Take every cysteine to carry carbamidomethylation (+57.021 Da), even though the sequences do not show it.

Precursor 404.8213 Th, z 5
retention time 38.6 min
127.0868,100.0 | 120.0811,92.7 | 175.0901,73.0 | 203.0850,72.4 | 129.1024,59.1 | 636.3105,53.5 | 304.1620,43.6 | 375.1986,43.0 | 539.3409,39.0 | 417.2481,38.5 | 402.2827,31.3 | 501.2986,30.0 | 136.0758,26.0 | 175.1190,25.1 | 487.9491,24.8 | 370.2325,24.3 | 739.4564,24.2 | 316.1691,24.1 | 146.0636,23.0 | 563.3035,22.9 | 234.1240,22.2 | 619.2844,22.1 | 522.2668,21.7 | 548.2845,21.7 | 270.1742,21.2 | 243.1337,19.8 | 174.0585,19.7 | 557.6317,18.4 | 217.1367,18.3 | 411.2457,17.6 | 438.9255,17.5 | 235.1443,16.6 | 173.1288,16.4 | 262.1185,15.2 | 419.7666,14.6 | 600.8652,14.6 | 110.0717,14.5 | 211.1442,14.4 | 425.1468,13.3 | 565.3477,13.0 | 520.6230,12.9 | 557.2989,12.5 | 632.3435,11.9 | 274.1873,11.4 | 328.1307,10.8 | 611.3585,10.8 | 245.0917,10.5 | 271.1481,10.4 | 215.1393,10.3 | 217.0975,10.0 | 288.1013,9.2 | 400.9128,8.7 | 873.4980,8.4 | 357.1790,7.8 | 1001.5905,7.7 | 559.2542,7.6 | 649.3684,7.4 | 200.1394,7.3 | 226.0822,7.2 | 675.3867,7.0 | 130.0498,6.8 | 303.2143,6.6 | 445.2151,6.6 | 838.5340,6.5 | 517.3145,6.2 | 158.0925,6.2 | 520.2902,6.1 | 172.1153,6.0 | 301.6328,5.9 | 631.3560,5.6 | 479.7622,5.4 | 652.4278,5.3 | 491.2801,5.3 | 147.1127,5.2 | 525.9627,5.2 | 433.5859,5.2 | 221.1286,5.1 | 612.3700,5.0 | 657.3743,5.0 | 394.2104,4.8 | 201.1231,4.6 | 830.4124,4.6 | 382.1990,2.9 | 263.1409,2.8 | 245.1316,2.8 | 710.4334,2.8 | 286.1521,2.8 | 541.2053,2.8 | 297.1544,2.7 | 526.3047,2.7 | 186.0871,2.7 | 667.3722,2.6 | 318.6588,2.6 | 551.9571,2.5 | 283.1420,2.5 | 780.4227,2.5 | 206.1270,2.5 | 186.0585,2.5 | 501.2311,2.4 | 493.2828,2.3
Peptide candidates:
- AMIENFNAKYVSLHVRK | 99%
Modified residues: none
Error: -1.1 ppm
Precursor neutral mass: 2019.070 Da
Residues the ladder does not order: A1-M2
Assignments: 120.0811 [immonium F]; 175.0901 [a2]; 203.0850 [b2]; 129.1024 [y1-H2O]; 539.3409 [y4]; 402.2827 [y3]; 501.2986 [y8++]; 136.0758 [immonium Y]; 487.9491 [y12+++]; 370.2325 [y6++]; 739.4564 [y6]; 316.1691 [b3]; 234.1240 [internal NF-CO]; 270.1742 [y4++]; 243.1337 [internal IE]; 217.1367 [internal MI-CO]; 438.9255 [y11+++]; 235.1443 [internal YV-CO]; 173.1288 [internal SL-CO]; 262.1185 [internal NF]; 419.7666 [y7++]; 600.8652 [y10++]; 110.0717 [immonium H]; 565.3477 [y9++]; 215.1393 [internal IE-CO]; 400.9128 [y10+++]; 357.1790 [internal IEN]; 1001.5905 [y8]; 559.2542 [b5]; 649.3684 [y11-NH3++]; 200.1394 [internal AK]; 303.2143 [y2]; 445.2151 [b4]; 838.5340 [y7]; 158.0925 [internal NA-CO]; 652.4278 [y5]; 147.1127 [y1]; 525.9627 [y13+++]; 201.1231 [internal SL]; 263.1409 [internal YV]; 245.1316 [internal MI]; 186.0871 [internal NA]

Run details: This one is from Homo sapiens. The proteins were cleaved with trypsin. The method of fragmentation was HCD.